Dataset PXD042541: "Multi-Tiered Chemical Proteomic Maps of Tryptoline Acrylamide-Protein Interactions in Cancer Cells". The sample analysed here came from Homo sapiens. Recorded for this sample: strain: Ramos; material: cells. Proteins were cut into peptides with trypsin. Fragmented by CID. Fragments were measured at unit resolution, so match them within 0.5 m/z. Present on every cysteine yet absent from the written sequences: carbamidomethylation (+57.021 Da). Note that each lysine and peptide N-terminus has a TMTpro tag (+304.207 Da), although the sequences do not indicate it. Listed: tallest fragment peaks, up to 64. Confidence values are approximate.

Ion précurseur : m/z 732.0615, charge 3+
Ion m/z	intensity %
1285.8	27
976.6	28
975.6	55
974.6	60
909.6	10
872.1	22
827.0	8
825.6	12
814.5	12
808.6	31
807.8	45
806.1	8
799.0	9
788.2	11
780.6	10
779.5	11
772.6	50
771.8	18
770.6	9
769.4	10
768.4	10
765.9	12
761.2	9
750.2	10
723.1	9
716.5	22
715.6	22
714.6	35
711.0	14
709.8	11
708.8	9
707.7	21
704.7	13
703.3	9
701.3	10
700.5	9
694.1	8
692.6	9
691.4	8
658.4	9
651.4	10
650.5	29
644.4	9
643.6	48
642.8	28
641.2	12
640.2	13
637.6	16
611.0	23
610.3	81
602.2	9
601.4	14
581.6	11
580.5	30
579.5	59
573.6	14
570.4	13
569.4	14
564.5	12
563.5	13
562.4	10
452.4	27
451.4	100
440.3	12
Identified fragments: 451.4 [y1]; 452.4 [y1 isotope]; 562.4 [b2]; 573.6 [b7 2+]; 579.5 [y3]; 580.5 [y3 isotope]; 768.4 [y12 2+]
Best match: QEPENDQGVVSQAGK
Reliability: very likely, 90%
Also possible: n/a
PTMs: only the fixed ones | Calculated monoisotopic mass: 2193.1523 Da | Error: +4.7 ppm | Share of listed intensity explained: 19% | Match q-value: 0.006 | Protein: Death-inducer obliterator 1 (DIDO1, Q9BTC0) | Location: 217-231 | Taxon: Homo sapiens | Neutral mass: 2193.163 Da | Residues whose order the peaks leave open: Q1-E2, E4-Q7, G8-Q12, A13-G14